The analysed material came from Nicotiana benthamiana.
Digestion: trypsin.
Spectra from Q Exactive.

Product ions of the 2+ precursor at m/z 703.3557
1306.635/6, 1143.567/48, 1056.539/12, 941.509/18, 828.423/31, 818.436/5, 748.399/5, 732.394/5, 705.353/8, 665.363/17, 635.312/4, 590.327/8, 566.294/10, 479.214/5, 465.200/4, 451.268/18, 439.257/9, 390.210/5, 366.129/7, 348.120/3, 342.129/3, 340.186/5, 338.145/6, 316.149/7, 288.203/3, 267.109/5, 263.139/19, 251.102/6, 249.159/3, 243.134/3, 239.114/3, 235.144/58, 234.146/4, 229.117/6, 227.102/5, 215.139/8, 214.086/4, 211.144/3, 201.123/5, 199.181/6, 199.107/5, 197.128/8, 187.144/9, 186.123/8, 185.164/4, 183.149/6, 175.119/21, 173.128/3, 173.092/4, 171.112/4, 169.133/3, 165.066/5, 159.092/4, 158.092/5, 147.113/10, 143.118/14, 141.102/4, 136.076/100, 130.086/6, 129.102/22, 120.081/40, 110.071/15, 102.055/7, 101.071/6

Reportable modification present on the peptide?
No reportable modification.

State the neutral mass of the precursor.
Result 1404.697 Da; calc: (m/z − 1.00728) × 2.

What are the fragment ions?
175.119 y1 +R; 288.203 y2 +L; 451.268 y3 +Y; 566.294 y4 +D; 665.363 y5 +V; 828.423 y6 +Y; 941.509 y7 +L; 1056.539 y8 +D; 1143.567 y9 +S; 1306.635 y10 +Y; 263.139 b2 +VY; 465.200 b4 +SD; 158.092 y1-NH3; 235.144 a2; 201.123 int(DL-CO); 229.117 int(DL); 251.102 int(YS); 316.149 int(SDL); 348.120 int(YSD-H2O); 366.129 int(YSD); 479.214 int(YSDL); 136.076 imm. Y

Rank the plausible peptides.
1. VYSDLYVDYLR 0.99

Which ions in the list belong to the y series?
y1, y2, y3, y4, y5, y6, y7, y8, y9 and y10.

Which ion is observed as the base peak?
m/z 136.076 is imm. Y: the immonium ion of tyrosine.